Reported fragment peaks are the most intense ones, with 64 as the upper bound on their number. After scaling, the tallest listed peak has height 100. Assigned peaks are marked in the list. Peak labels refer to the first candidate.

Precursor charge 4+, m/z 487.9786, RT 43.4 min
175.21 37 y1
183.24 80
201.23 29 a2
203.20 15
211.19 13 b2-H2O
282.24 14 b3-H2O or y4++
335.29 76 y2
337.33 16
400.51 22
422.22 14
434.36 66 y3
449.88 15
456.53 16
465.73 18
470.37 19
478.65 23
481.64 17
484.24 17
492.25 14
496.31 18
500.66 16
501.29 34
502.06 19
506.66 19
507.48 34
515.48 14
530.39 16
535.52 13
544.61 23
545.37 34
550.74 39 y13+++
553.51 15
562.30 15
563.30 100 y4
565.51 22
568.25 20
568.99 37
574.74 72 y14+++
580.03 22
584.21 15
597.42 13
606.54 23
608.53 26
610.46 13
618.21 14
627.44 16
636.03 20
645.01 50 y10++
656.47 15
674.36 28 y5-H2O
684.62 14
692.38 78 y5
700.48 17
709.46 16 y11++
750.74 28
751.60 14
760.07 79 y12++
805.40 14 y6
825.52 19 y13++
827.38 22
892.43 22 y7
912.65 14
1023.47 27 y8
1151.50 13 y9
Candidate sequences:
* EVAMTEHKMSIEEVC[Carbamidomethyl]R [99%]
Mods: carbamidomethylation on C15 | Molecular formula: C79H133N23O28S3 | Matched intensity: 46% | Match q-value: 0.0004 | Protein match: Sodium/potassium-transporting ATPase subunit alpha (ATP1A3, A0ABM5ETC5) | Protein positions: 42-57 | Organism: Pogona vitticeps

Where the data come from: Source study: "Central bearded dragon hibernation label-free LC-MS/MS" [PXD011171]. The origin of the sample is Pogona vitticeps. Tissue homogenized in RIPA buffer with protease inhibitors, trypsin digestion, nanoLC C18 60 min gradient, Orbitrap Fusion Lumos positive DDA, HCD with ion-trap MS2, label-free quantification, Mascot search. The protein sample was treated with trypsin for digestion. The instrument was Orbitrap Fusion Lumos. Expect fragment mass errors of up to 0.5 m/z.